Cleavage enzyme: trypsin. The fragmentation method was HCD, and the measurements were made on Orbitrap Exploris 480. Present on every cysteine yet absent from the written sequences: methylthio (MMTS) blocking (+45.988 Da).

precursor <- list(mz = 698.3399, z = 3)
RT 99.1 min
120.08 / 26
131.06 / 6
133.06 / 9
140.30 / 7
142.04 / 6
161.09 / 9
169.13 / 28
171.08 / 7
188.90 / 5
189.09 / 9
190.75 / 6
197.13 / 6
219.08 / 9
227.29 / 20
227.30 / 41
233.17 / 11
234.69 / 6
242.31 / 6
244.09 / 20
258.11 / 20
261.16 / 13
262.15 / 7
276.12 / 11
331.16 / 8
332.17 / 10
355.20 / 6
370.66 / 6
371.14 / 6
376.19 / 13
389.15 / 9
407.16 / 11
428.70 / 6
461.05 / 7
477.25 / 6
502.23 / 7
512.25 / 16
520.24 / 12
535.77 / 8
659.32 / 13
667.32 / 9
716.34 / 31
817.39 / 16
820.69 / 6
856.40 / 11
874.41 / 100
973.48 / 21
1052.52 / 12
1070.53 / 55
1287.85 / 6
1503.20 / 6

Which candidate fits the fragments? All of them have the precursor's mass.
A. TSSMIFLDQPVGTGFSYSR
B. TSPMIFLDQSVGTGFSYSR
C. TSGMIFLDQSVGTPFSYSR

Candidate A.

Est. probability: 0.99
Peak labels:
- 262.15: y2 +SR
- 512.25: y4 +SY
- 659.32: y5 +F
- 716.34: y6 +G
- 817.39: y7 +T
- 874.41: y8 +G
- 973.48: y9 +V
- 1070.53: y10 +P
- 535.77: y10^2
- 189.09: b2 +TS
- 276.12: b3 +S
- 407.16: b4 +M
- 520.24: b5 +I
- 667.32: b6 +F
- 856.40: y8-H2O
- 428.70: y8-H2O^2
- 1052.52: y10-H2O
- 171.08: b2-H2O
- 258.11: b3-H2O
- 389.15: b4-H2O
- 502.23: b5-H2O
- 161.09: a2
- 169.13: int. PV-CO
- 197.13: int. PV
- 219.08: int. SM
- 233.17: int. IF-CO
- 244.09: int. DQ
- 261.16: int. IF
- 332.17: int. SMI
- 355.20: int. PVGT
- 376.19: int. FLD
- 120.08: Imm-F